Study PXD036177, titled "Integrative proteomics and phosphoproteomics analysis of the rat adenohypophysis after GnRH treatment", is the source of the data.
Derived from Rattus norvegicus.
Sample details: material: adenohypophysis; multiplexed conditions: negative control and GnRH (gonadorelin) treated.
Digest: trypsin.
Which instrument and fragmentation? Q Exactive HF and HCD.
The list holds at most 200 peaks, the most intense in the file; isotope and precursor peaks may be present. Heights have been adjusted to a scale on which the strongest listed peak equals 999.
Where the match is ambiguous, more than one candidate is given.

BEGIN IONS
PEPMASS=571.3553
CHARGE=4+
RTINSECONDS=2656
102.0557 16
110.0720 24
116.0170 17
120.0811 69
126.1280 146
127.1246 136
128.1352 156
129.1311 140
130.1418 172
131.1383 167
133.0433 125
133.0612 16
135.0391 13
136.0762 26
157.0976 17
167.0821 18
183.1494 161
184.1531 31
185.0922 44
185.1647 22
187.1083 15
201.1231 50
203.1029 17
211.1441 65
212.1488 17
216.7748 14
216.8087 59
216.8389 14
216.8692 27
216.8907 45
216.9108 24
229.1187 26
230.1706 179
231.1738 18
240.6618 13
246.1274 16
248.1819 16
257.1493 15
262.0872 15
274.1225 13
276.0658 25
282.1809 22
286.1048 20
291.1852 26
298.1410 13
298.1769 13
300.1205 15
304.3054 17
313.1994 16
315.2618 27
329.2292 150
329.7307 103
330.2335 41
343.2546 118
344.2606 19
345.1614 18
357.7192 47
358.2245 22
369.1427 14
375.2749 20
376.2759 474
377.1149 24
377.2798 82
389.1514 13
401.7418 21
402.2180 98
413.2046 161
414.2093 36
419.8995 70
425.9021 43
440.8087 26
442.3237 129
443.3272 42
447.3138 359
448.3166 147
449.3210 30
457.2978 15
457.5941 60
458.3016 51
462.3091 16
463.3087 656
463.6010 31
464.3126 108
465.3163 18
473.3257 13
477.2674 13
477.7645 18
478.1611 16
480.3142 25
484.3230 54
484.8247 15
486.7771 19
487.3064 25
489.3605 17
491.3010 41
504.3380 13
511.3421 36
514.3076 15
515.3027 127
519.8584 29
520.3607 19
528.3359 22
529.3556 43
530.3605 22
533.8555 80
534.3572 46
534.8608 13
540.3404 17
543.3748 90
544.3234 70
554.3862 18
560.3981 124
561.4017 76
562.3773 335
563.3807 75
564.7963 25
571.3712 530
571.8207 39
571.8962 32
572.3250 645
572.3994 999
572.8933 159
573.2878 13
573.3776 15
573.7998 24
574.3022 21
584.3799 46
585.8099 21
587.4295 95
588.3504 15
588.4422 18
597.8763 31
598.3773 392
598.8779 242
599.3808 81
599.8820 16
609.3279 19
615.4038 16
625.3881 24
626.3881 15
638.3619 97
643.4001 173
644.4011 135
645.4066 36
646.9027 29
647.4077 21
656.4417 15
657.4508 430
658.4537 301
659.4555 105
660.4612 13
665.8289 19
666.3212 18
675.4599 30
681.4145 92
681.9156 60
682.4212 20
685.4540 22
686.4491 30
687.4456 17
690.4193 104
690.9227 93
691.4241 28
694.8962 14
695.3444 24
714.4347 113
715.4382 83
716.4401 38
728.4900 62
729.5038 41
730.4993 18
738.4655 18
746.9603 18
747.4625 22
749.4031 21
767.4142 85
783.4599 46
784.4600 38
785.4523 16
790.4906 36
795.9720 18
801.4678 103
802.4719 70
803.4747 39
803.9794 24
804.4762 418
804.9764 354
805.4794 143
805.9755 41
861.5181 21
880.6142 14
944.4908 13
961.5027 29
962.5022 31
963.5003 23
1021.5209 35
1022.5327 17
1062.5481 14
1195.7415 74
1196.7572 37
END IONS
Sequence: [TMT6plex]-K[TMT6plex]PPVSVEPSLDIVSK[TMT6plex] [0.99]
Mods: a TMT 6/10/11-plex tag on the N-terminus, a TMT 6/10/11-plex tag on K1 and a TMT 6/10/11-plex tag on K15
Chemical formula: C96[13C]12H183N20[15N]3O29
Calculated mass: 2281.3866 Da
Matched intensity: 48%
Taxon: Rattus norvegicus
Order not fixed by the main ion series: P2-V4
Annotated peaks: 102.0557 -> imm(E) | 126.1280 -> reporter ion | 127.1246 -> reporter ion | 128.1352 -> reporter ion | 129.1311 -> reporter ion | 130.1418 -> reporter ion | 131.1383 -> reporter ion | 157.0976 -> int PS-CO | 167.0821 -> int PS-H2O | 185.0922 -> int PS | 187.1083 -> int VS | 201.1231 -> int SL | 229.1187 -> int VE | 230.1706 -> whole tag | 231.1738 -> whole tag 13C | 298.1769 -> int PSL | 329.2292 -> y4-H2O^2 | 329.7307 -> y4-H2O^2 13C | 330.2335 -> y4-H2O^2 13C2 | 376.2759 -> y1 | 377.2798 -> y1 13C | 413.2046 -> int SVEP | 414.2093 -> int SVEP 13C | 440.8087 -> b4^2 | 463.3087 -> y2 | 464.3126 -> y2 13C | 465.3163 -> y2 13C2 | 484.3230 -> b5^2 | 484.8247 -> b5^2 13C | 533.8555 -> b6^2 | 534.3572 -> b6^2 13C | 534.8608 -> b6^2 13C2 | 562.3773 -> y3 | 563.3807 -> y3 13C | 587.4295 -> b1 | 598.3773 -> b7^2 | 598.8779 -> b7^2 13C | 599.3808 -> b7^2 13C2 | 599.8820 -> b7^2 13C3 | 609.3279 -> int PPVSVE | 646.9027 -> b8^2 | 647.4077 -> b8^2 13C | 657.4508 -> y4-H2O | 658.4537 -> y4-H2O 13C | 659.4555 -> y4-H2O 13C2 | 660.4612 -> y4-H2O 13C3 | 675.4599 -> y4 | 681.4145 -> b9-H2O^2 | 681.9156 -> b9-H2O^2 13C | 682.4212 -> b9-H2O^2 13C2 | 690.4193 -> b9^2 | 690.9227 -> b9^2 13C | 691.4241 -> b9^2 13C2 | 746.9603 -> b10^2 | 747.4625 -> b10^2 13C | 790.4906 -> y5 | 804.4762 -> b11^2 | 804.9764 -> b11^2 13C | 805.4794 -> b11^2 13C2 | 805.9755 -> b11^2 13C3 | 1195.7415 -> b7